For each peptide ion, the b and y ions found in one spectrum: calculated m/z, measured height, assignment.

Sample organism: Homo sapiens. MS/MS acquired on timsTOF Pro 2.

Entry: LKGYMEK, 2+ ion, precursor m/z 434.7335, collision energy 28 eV
276.155 : 372 = y2, 407.196 : 717 = y3, 570.259 : 761 = y4, 627.281 : 1000 = y5, 755.376 : 682 = y6

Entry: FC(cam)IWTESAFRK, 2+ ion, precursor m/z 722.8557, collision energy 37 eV
308.106 : 528 = b2, 421.190 : 1000 = b3, 450.282 : 280 = y3, 521.319 : 143 = y4, 607.270 : 149 = b4, 608.352 : 280 = y5, 737.394 : 62 = y6, 837.360 : 193 = b6, 838.442 : 503 = y7, 1024.521 : 571 = y8,
1137.605 : 541 = y9, 1297.636 : 130 = y10, 1298.599 : 329 = b10

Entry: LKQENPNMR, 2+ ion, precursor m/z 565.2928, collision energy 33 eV
242.186 : 75 = b2, 306.159 : 75 = y2, 370.245 : 23 = b3, 420.202 : 134 = y3, 499.287 : 88 = b4, 517.255 : 720 = y4, 613.330 : 43 = b5, 631.298 : 466 = y5, 760.341 : 341 = y6, 888.399 : 1000 = y7,
1016.494 : 66 = y8

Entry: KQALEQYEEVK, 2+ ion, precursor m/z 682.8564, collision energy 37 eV
328.198 : 171 = b3, 375.224 : 371 = y3, 441.282 : 843 = b4, 504.266 : 943 = y4, 570.325 : 400 = b5, 667.330 : 886 = y5, 698.383 : 143 = b6, 795.388 : 686 = y6, 861.446 : 157 = b7, 924.431 : 1000 = y7,
990.489 : 700 = b8, 1037.515 : 457 = y8, 1108.552 : 843 = y9, 1119.532 : 143 = b9, 1218.600 : 143 = b10, 1236.611 : 371 = y10